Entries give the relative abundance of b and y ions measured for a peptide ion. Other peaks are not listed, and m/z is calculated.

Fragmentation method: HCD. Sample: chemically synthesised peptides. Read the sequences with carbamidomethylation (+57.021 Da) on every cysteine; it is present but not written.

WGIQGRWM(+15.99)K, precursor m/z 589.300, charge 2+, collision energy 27
• [147.113]=100 y1
• [244.108]=55 b2
• [357.192]=23 b3
• [467.750]=32 y7 2+
• [496.261]=43 y8 2+
• [693.350]=43 y5
• [821.409]=46 y6
• [991.514]=30 y8

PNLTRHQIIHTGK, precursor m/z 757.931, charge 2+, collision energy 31
• [147.113]=12 y1
• [305.182]=66 y3
• [424.230]=28 b7 2+
• [442.241]=56 y4
• [480.772]=35 b8 2+
• [537.314]=29 b9 2+
• [555.325]=27 y5
• [582.336]=12 b5
• [605.844]=55 b10 2+
• [656.368]=36 b11 2+
• [684.878]=29 b12 2+
• [709.405]=16 y12 2+
• [960.537]=43 b8
• [1073.621]=100 b9
• [1210.680]=38 b10

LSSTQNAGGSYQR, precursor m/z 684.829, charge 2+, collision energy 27
• [175.119]=8 y1
• [201.123]=10 b2
• [288.155]=1 b3
• [303.178]=6 y2
• [389.203]=2 b4
• [466.241]=6 y3
• [490.731]=7 y9 2+
• [517.262]=6 b5
• [541.255]=10 y10 2+
• [553.273]=8 y4
• [584.771]=14 y11 2+
• [610.294]=19 y5
• [628.287]=9 y12 2+
• [631.305]=4 b6
• [667.316]=100 y6
• [702.342]=7 b7
• [738.353]=42 y7
• [759.363]=1 b8
• [816.385]=1 b9
• [852.396]=62 y8
• [980.454]=30 y9
• [1066.480]=1 b11
• [1081.502]=13 y10
• [1168.534]=15 y11
• [1194.539]=1 b12
• [1255.566]=7 y12

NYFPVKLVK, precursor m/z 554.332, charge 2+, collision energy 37
• [147.113]=24 y1
• [246.181]=14 y2
• [278.114]=52 b2
• [342.244]=23 y6 2+
• [359.265]=21 y3
• [415.779]=7 y7 2+
• [425.182]=34 b3
• [487.360]=29 y4
• [522.235]=1 b4
• [683.481]=100 y6
• [830.550]=42 y7
• [862.482]=3 b7
• [961.551]=1 b8
• [993.613]=2 y8

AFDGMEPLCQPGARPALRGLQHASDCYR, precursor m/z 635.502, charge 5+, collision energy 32
• [175.119]=9 y1
• [219.113]=22 b2
• [334.140]=8 b3
• [338.182]=2 y2
• [391.161]=3 b4
• [454.688]=1 y7 2+
• [498.213]=13 y3
• [522.202]=2 b5
• [575.259]=1 y9 2+
• [613.240]=2 y4
• [624.320]=1 y16 3+
• [643.327]=3 y17 3+
• [675.678]=44 y18 3+
• [700.272]=8 y5
• [713.359]=5 b20 3+
• [718.364]=20 y19 3+
• [738.362]=2 y12 2+
• [771.309]=4 y6
• [771.708]=67 y20 3+
• [809.402]=37 y21 3+
• [822.407]=6 y14 2+
• [841.753]=100 y22 3+
• [884.768]=14 y23 3+
• [928.448]=2 y24 3+

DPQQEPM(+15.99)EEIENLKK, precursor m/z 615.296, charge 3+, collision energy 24
• [147.113]=13 y1
• [213.087]=25 b2
• [275.208]=6 y2
• [316.192]=2 y5 2+
• [341.146]=16 b3
• [372.734]=9 y6 2+
• [388.292]=2 y3
• [437.256]=3 y7 2+
• [469.204]=17 b4
• [501.777]=5 y8 2+
• [502.335]=4 y4
• [598.247]=43 b5
• [623.821]=100 y10 2+
• [631.377]=21 y5
• [688.342]=42 y11 2+
• [695.299]=3 b6
• [744.461]=23 y6
• [752.372]=60 y12 2+
• [816.401]=32 y13 2+
• [842.335]=6 b7
• [849.388]=3 b14 2+
• [864.927]=2 y14 2+
• [873.504]=11 y7
• [971.378]=5 b8
• [1002.547]=17 y8
• [1100.420]=8 b9
• [1246.635]=5 y10

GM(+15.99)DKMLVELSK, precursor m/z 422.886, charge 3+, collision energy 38
• [147.113]=56 y1
• [205.064]=16 b2
• [234.145]=100 y2
• [320.091]=12 b3
• [347.229]=41 y3
• [448.186]=18 b4
• [476.271]=48 y4
• [575.340]=25 y5
• [579.227]=26 b5
• [688.424]=2 y6
• [692.311]=10 b6
• [819.464]=2 y7

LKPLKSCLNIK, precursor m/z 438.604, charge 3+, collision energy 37
• [147.113]=50 y1
• [242.186]=29 b2
• [244.166]=5 y4 2+
• [260.197]=20 y2
• [339.239]=14 b3
• [374.240]=24 y3
• [431.744]=23 y7 2+
• [487.324]=18 y4
• [488.286]=8 y8 2+
• [536.813]=23 y9 2+
• [647.354]=24 y5
• [734.387]=99 y6
• [862.482]=100 y7
• [975.566]=32 y8

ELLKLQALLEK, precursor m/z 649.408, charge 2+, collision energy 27
• [147.113]=32 y1
• [243.134]=47 b2
• [276.155]=37 y2
• [356.218]=16 b3
• [389.239]=30 y3
• [398.750]=2 b7 2+
• [455.292]=3 b8 2+
• [471.803]=38 y8 2+
• [484.313]=7 b4
• [502.324]=13 y4
• [528.345]=73 y9 2+
• [573.361]=23 y5
• [584.887]=21 y10 2+
• [597.397]=14 b5
• [701.419]=41 y6
• [725.456]=7 b6
• [796.493]=17 b7
• [814.503]=100 y7
• [909.577]=24 b8
• [942.598]=56 y8
• [1022.661]=18 b9
• [1151.703]=13 b10

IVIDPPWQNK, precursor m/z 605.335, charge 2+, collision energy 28
• [147.113]=1 y1
• [213.160]=35 b2
• [261.156]=1 y2
• [326.244]=2 b3
• [336.677]=1 y5 2+
• [385.203]=29 y6 2+
• [389.214]=1 y3
• [441.271]=5 b4
• [442.717]=1 y7 2+
• [499.259]=1 y8 2+
• [548.793]=1 y9 2+
• [575.294]=2 y4
• [672.346]=7 y5
• [769.399]=100 y6
• [821.456]=1 b7
• [884.426]=14 y7
• [949.514]=1 b8
• [997.510]=20 y8
• [1096.579]=2 y9